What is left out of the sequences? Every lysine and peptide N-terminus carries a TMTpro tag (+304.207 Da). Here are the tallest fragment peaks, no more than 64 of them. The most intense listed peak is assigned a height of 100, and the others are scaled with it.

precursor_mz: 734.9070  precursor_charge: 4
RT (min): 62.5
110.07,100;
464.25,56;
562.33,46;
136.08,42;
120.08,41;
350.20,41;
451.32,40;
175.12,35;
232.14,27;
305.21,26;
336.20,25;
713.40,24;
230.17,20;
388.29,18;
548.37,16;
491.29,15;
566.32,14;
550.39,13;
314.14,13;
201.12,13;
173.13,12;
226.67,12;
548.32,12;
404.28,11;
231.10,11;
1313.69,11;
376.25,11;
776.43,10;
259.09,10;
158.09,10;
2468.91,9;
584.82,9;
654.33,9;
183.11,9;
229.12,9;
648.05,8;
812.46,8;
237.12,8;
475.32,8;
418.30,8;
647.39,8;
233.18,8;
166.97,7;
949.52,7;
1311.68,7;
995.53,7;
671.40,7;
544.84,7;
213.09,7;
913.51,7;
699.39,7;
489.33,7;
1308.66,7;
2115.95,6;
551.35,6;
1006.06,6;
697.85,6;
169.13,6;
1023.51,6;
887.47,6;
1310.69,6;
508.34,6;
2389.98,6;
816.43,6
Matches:
1) WAHLDIAGVMTNKDEVPYLR (99%)
Molecular formula: C121[13C]14H212N30[15N]4O36S
Calculated mass: 2935.5875 Da
Intensity explained: 45%
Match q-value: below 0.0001
From protein: Cytosol aminopeptidase (LAP3, P28838)
Neutral mass: 2935.599 Da
Order taken from the database: L4-D5, I6-G8, V9-D14, P17-L19
Labelled peaks: 110.07 -> imm H, 136.08 -> imm Y, 158.09 -> y1-NH3, 175.12 -> y1, 201.12 -> internal-LD-CO, 229.12 -> internal-LD, 305.21 -> tag ion, 350.20 -> b3++, 464.25 -> b5++, 491.29 -> b1, 548.32 -> y4, 562.33 -> b2, 584.82 -> b8++, 647.39 -> y5, 671.40 -> a3, 699.39 -> b3, 776.43 -> y6

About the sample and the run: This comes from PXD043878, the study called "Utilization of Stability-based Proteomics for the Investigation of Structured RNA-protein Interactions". Organism(s): Homo sapiens. LNCaP nuclear lysates treated with RNA ligands; SPROX, TPP or triple helix pulldown; iFASP digestion, TMT 16-plex labelling, offline C18 cleanup; LC-MS/MS on Orbitrap Exploris 480. Experimental condition: strain: LNCaP; material: nuclear lysate. Digestion enzyme: trypsin. The spectra come from Orbitrap Exploris 480, and fragmentation was by HCD.